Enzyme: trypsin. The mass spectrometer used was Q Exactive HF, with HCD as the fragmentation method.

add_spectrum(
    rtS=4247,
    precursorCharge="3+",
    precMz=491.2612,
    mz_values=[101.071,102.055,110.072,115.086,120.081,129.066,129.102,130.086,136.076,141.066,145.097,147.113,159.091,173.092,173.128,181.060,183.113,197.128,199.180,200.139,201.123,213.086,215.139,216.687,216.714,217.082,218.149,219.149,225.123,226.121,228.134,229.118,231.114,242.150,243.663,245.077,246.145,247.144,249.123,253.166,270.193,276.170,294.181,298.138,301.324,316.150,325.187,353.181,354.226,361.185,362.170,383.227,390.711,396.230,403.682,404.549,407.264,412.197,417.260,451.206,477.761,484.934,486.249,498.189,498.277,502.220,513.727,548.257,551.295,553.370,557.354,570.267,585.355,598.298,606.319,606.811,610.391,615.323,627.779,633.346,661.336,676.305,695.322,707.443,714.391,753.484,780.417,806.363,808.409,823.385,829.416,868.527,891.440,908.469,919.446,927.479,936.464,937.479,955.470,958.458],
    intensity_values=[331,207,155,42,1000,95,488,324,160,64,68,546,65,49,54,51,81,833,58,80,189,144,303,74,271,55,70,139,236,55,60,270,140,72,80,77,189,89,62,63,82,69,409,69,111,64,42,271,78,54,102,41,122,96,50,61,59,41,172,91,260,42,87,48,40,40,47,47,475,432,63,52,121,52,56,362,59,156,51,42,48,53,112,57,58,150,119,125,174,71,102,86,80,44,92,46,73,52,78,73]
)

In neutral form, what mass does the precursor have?
1470.762 Da [(m/z − 1.00728) × 3].

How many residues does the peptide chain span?
11 residues long.

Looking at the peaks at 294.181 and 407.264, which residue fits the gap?
The peaks are 113.083 apart, matching leucine or isoleucine (L/I) with residue mass 113.084.

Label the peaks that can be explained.
147.11 -> y1, 294.18 -> y2, 407.26 -> y3, 396.23 -> y6^2+, 477.76 -> y7^2+, 551.30 -> y8^2+, 615.32 -> y9^2+, 129.10 -> y1-18, 130.09 -> y1-17, 276.17 -> y2-18, 606.81 -> y9-17^2+, 225.12 -> b2-18, 353.18 -> b3-18, 102.06 -> a1, 215.14 -> a2, 498.28 -> RNNI internal, 548.26 -> YRNN internal, 101.07 -> imm. Q, 120.08 -> imm. F, 136.08 -> imm. Y

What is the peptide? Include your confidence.
1. ELQFYRNNIFK	99%

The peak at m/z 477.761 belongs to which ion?
The peak at m/z 477.761 comes from y7^2+, that is, the last 7 residues (YRNNIFK), charge 2+.